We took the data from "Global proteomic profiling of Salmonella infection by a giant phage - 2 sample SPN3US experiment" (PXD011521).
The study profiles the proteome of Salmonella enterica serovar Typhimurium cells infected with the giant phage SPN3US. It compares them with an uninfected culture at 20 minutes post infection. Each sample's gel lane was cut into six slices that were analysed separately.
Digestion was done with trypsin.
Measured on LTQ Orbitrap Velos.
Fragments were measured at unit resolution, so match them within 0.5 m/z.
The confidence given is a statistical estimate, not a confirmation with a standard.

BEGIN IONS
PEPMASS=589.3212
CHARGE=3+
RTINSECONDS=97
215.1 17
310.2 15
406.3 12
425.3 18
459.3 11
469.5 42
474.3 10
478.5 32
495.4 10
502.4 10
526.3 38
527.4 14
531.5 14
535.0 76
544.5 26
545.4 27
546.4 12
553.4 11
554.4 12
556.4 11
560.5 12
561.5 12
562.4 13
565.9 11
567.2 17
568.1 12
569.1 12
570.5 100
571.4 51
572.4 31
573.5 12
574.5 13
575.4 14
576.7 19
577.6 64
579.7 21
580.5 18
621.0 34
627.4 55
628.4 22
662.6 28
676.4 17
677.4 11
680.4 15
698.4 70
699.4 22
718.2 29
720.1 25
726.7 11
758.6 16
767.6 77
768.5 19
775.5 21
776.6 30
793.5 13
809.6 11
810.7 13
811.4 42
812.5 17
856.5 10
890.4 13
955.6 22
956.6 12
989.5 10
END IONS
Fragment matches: y2 +YK at 310.2; y3 +D at 425.3; y4 +T at 526.3; y5 +T at 627.4; y6 +A at 698.4; y7 +L at 811.4; y7²⁺ at 406.3; y14²⁺ at 776.6; b2 +TL at 215.1; b8 at 856.5; b9 +V at 955.6; b9²⁺ at 478.5; b10²⁺ +L at 535.0; b11²⁺ +A at 570.5; b12²⁺ +T at 621.0; b15²⁺ +TDY at 810.7; y6-H2O at 680.4; y7-H2O at 793.5; b9-H2O²⁺ at 469.5; b11-H2O²⁺ at 561.5; b13-H2O²⁺ at 662.6; b14-H2O²⁺ at 720.1; y4 M+1 at 527.4; y5 M+1 at 628.4; y6 M+1 at 699.4; y7 M+1 at 812.5; b9 M+1 at 956.6
Candidates: {"TLVAQLETVLATTDYK": "99%"}
Chemical formula: C79H132N18O27; Monoisotopic mass: 1764.9509 Da; Precursor mass error: -5.2 ppm; Observed mass: 1764.942 Da; Residues the ladder does not order: T1-L2, V3-T8